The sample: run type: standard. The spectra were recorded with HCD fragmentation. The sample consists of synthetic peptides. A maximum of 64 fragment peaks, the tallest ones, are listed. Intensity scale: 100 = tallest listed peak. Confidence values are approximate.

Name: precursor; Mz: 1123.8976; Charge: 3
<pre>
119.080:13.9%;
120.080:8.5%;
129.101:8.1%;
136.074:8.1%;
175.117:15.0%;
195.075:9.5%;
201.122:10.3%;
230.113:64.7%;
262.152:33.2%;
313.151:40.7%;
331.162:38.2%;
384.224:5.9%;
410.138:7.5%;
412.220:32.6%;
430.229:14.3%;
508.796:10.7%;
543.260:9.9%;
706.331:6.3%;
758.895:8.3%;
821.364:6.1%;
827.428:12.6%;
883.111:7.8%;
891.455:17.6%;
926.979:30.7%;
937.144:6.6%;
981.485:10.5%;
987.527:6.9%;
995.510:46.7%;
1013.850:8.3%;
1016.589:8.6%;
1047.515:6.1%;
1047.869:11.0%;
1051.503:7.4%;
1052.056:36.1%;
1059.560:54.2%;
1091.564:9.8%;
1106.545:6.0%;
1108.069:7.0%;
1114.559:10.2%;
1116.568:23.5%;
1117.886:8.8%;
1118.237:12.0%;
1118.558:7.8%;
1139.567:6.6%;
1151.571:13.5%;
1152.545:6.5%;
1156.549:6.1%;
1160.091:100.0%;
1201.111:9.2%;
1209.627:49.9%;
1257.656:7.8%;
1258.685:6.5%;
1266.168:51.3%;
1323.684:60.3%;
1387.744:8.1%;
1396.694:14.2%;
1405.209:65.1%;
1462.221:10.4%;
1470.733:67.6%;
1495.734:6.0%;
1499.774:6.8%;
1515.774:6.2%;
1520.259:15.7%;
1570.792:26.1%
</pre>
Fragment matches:
136.074	Y immonium
175.117	y(1)
201.122	internal TV
230.113	b(2)
262.152	y(2)
313.151	b(3)-18
331.162	b(3)
410.138	internal MYD
412.220	b(4)-18
430.229	b(4)
508.796	y(9)(2+)
543.260	b(5)-18
706.331	b(6)-18
758.895	y(13)(2+)
821.364	b(7)-18
827.428	y(14)(2+)
891.455	y(15)(2+)
926.979	y(16)(2+)
995.510	y(17)(2+)
1013.850	y(26)(3+)
1016.589	y(9)
1051.503	b(9)
1052.056	y(18)(2+)
1108.069	y(19)-17(2+)
1116.568	y(19)(2+)
1117.886	precursor-18(3+)
1118.237	precursor-17(3+)
1151.571	y(20)-17(2+)
1160.091	y(20)(2+)
1201.111	y(21)-17(2+)
1209.627	y(21)(2+)
1257.656	y(22)-17(2+)
1266.168	y(22)(2+)
1323.684	y(23)(2+)
1387.744	y(12)
1396.694	y(24)-17(2+)
1405.209	y(24)(2+)
1462.221	y(25)-17(2+)
1470.733	y(25)(2+)
1499.774	y(13)-17
1520.259	y(26)(2+)
1570.792	y(27)(2+)
Sequence: TQTVMYDLVSELHAQHEELEARLATLESR 0.99
Molecular formula: C144H233N41O50S
Calculated monoisotopic mass: 3368.6671 Da
Error: +1.2 ppm
Intensity explained: 82%
Precursor neutral mass: 3368.671 Da